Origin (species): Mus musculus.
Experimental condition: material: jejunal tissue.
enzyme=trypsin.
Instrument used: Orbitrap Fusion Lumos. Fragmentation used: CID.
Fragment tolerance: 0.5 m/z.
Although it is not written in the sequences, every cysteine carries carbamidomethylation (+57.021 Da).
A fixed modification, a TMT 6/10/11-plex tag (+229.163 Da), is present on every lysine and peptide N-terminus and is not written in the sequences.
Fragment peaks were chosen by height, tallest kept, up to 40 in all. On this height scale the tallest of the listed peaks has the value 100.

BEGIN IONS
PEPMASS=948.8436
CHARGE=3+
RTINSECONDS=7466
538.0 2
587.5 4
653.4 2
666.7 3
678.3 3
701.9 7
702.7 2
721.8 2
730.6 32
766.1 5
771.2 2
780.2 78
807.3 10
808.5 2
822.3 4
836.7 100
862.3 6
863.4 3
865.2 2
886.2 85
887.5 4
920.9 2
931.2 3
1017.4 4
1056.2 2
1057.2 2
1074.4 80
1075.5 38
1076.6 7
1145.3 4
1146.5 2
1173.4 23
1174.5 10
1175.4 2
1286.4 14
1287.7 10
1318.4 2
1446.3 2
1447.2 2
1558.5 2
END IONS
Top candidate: AFMVEPIQGEAGVIVPDPGYLTGVR
Match confidence: high, 90%
Chemical formula: C127[13C]4H207N30[15N]O37S; Matched intensity: 89%; Organism: Mus musculus
Ions assigned: 678.3 b4, 701.9 b11^2, 730.6 b12^2, 780.2 b13^2, 807.3 b5, 808.5 b5 iso1, 822.3 y16^2, 836.7 b14^2, 862.3 y8, 863.4 y8 iso1, 886.2 b15^2, 1017.4 b7, 1074.4 y10, 1075.5 y10 iso1, 1145.3 b8, 1146.5 b8 iso1, 1173.4 y11, 1174.5 y11 iso1, 1286.4 b23^2 or y12